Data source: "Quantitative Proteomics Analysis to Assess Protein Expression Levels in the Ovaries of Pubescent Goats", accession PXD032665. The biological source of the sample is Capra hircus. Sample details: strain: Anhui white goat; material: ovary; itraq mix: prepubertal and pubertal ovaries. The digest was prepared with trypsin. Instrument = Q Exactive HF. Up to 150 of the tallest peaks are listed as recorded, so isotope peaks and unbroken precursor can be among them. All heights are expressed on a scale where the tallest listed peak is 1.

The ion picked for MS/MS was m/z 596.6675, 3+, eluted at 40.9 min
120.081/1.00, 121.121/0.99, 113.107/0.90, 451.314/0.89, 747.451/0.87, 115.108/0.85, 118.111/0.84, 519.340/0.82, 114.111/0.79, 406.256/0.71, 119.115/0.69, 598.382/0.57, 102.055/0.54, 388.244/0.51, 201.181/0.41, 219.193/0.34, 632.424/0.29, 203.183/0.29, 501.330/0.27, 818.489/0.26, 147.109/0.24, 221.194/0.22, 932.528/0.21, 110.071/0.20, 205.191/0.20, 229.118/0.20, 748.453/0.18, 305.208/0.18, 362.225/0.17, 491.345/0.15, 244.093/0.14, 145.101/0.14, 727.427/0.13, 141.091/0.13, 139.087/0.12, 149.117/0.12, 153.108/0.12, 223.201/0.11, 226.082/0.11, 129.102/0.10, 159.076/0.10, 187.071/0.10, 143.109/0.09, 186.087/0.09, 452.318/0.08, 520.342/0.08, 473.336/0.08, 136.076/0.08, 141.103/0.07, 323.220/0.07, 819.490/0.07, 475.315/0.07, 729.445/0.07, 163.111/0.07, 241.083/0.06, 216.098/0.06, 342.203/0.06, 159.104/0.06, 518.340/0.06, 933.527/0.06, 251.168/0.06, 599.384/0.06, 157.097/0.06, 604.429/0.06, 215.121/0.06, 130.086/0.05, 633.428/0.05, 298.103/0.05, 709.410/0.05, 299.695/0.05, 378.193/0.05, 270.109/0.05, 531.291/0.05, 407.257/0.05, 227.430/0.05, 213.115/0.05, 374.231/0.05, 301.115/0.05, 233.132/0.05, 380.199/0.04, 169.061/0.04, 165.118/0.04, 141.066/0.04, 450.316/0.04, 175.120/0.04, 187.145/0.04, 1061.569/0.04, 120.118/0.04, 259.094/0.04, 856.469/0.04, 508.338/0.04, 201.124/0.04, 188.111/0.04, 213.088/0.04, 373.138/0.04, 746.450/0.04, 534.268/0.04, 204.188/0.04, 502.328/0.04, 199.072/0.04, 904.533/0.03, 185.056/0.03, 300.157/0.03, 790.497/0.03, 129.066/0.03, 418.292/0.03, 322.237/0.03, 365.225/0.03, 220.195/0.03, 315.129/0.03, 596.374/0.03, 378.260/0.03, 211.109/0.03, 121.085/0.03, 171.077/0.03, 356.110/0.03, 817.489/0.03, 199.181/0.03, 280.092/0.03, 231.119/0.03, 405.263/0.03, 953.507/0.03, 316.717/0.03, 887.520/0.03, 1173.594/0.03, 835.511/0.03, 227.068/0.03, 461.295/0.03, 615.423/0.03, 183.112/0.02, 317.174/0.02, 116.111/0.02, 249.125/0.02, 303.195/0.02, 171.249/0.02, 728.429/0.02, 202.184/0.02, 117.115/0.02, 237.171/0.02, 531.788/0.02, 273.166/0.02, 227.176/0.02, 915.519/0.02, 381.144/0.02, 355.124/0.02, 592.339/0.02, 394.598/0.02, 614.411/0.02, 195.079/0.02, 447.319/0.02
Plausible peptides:
#1 (itraq8)-TILDANEEFK(itraq8) - 99%
Formula: C66[13C]14H130N18[15N]2O25
Monoisotopic mass: 1786.9926 Da
Share of listed intensity explained: 64%
Cleavages seen: 9 of 9
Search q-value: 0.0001
From protein: BCL2 interacting protein 1 (BNIP1, A0A452DVN7)
Residues: 169-178
Organism: Capra hircus
Residues whose order the peaks leave open: none
Matched peaks: 102.055 imm E | 113.107 reporter ion | 114.111 reporter ion | 115.108 reporter ion | 116.111 reporter ion | 117.115 reporter ion | 118.111 reporter ion | 119.115 reporter ion | 120.118 reporter ion | 121.121 reporter ion | 159.076 internal DA-CO | 186.087 internal AN | 187.071 internal DA | 201.124 internal LD-CO | 216.098 internal NE-CO | 226.082 internal NE-H2O | 227.176 internal IL | 229.118 internal LD | 244.093 internal NE | 299.695 y2 2+ | 301.115 internal DAN | 305.208 cleaved tag | 315.129 internal ANE | 342.203 internal ILD | 378.260 a1 | 406.256 b1 | 407.257 b1 M+1 | 451.314 y1 | 452.318 y1 M+1 | 491.345 a2 | 501.330 b2-H2O | 502.328 b2-H2O M+1 | 519.340 b2 | 520.342 b2 M+1 | 598.382 y2 | 599.384 y2 M+1 | 604.429 a3 | 614.411 b3-H2O | 632.424 b3 | 633.428 b3 M+1 | 709.410 y3-H2O | 727.427 y3 | 728.429 y3 M+1 | 729.445 b4-H2O | 747.451 b4 | 748.453 b4 M+1 | 790.497 a5 | 818.489 b5 | 819.490 b5 M+1 | 856.469 y4 | 904.533 a6 | 932.528 b6 | 933.527 b6 M+1 | 1061.569 b7 | 1173.594 b8-NH3